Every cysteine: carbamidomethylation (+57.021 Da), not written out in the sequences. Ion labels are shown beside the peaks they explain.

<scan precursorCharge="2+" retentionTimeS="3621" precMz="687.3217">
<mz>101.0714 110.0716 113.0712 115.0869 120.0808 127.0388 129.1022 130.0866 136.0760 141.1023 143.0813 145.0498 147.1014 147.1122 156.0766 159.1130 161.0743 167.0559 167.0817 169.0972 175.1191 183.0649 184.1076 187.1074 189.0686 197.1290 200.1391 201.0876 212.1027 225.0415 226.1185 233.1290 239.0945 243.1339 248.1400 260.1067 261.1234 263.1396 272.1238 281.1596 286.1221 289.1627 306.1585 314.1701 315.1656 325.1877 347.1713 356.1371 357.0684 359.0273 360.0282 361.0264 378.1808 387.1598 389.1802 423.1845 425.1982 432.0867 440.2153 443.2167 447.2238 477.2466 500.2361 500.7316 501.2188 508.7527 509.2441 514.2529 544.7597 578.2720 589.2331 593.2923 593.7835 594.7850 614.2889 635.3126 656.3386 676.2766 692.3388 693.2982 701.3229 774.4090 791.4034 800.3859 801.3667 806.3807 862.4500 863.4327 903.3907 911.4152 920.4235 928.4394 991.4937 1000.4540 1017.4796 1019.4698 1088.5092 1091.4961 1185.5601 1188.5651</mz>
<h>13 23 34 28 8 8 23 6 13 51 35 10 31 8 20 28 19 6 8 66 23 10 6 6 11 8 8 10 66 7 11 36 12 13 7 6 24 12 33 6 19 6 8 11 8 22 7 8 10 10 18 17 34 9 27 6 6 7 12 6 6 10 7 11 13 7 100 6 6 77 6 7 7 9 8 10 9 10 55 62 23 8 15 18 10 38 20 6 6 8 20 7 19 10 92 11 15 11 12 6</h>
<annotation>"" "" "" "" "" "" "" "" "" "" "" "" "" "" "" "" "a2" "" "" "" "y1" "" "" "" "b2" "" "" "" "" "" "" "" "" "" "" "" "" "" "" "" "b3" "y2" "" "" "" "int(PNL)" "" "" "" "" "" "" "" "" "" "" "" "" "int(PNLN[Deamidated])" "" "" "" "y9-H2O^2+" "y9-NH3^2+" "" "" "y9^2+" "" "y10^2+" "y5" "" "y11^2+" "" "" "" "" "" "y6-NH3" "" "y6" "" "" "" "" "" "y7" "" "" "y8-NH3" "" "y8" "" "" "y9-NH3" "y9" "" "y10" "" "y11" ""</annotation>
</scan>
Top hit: GMPAPNLN[Deamidated]GTMNR
Certainty: confident, 99%
Close rivals: none found
Theoretical neutral mass: 1372.6228 Da; Bond coverage: 9 of 12; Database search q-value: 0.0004; From protein: Uncharacterized protein (CHLRE_05g241900v5, A0A2K3DSJ4); Protein positions: 299-311; Organism: Chlamydomonas reinhardtii

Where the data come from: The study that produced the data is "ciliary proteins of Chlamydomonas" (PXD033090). The specimen is from Chlamydomonas reinhardtii. Recorded for this sample: strain: 21gr (CC-1690, mt+); genotype: wild type; material: cilia. Protein digestion was performed with trypsin. The mass spectrometer used was Q Exactive HF, with HCD as the fragmentation method.